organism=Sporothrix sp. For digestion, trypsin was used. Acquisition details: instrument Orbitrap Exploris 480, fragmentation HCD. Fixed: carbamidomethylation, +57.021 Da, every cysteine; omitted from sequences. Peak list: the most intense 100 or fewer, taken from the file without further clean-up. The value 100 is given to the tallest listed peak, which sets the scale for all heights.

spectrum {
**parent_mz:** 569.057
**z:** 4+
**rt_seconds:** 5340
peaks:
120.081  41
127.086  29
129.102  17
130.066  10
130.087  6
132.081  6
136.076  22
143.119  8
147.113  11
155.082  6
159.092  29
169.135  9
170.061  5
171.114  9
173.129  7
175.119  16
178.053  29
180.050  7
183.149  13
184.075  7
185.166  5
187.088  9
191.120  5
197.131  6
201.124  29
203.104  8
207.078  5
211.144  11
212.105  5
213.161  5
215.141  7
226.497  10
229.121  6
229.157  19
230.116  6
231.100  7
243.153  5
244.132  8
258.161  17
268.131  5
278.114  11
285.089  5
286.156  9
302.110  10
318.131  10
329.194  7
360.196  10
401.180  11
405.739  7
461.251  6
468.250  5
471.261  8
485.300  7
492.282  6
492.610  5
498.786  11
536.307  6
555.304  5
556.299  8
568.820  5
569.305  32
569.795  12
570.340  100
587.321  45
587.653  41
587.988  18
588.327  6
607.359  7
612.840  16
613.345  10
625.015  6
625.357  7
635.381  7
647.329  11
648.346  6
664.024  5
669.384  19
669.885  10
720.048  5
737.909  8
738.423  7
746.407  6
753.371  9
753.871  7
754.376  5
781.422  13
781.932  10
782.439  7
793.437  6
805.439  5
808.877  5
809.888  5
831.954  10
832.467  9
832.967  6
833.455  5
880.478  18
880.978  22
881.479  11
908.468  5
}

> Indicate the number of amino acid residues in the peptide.
The peptide has 20 residues.

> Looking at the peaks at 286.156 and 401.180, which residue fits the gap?
The match is aspartate (D): gap 115.024, residue mass 115.027.

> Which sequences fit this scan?
VWDLPTSHLIDSVPLDRPGR
ID confidence: almost certain, 99%

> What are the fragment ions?
* 587.321 = y16+++
* 587.653 = y16+++ isotope
* 159.092 = immonium W
* 880.978 = y16++ isotope
* 669.384 = y12++
* 880.478 = y16++
* 587.988 = y16+++ 2nd isotope
* 258.161 = a2+
* 612.840 = y11++
* 175.119 = y1+
* 781.422 = y14++
* 881.479 = y16++ 2nd isotope
* 498.786 = y9++
* 401.180 = b3+
* 831.954 = y15++
* 613.345 = y11++ isotope
* 669.885 = y12++ isotope
* 286.156 = b2+
* 737.909 = y13++
* 556.299 = y10++
* 329.194 = y3+
* 485.300 = y4+
* 405.739 = y7++
* 492.282 = y13+++
* 793.437 = y7-NH3+
* 588.327 = y16+++ 3rd isotope
* 625.015 = y17+++
* 243.153 = y4++